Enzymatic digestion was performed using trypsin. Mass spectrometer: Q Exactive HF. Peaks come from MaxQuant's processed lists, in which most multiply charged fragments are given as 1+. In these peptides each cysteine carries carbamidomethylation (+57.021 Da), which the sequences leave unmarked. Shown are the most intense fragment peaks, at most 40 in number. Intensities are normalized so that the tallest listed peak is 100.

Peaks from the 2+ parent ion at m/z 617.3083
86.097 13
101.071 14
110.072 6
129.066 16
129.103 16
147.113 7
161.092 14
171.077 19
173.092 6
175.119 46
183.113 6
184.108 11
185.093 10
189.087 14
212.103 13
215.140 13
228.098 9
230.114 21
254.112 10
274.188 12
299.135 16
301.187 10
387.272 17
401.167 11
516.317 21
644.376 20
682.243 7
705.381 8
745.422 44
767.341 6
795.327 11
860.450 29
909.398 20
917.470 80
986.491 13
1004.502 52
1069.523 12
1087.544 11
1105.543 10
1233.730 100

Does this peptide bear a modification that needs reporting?
No, none.

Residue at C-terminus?
It is arginine (R).

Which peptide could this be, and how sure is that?
#1 GATSGDTQELVR, probability 99%

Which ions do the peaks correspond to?
* 175.12 = y1
* 274.19 = y2
* 387.27 = y3
* 516.32 = y4
* 644.38 = y5
* 745.42 = y6
* 860.45 = y7
* 917.47 = y8
* 1004.50 = y9
* 1105.54 = y10
* 129.07 = b2
* 230.11 = b3
* 986.49 = y9-H2O
* 1087.54 = y10-H2O
* 212.10 = b3-H2O
* 299.14 = b4-H2O
* 101.07 = a2
* 161.09 = int(TS-CO)
* 171.08 = int(TS-H2O)
* 173.09 = int(AT)
* 189.09 = int(TS)
* 86.10 = immonium L/I

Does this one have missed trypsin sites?
No missed sites.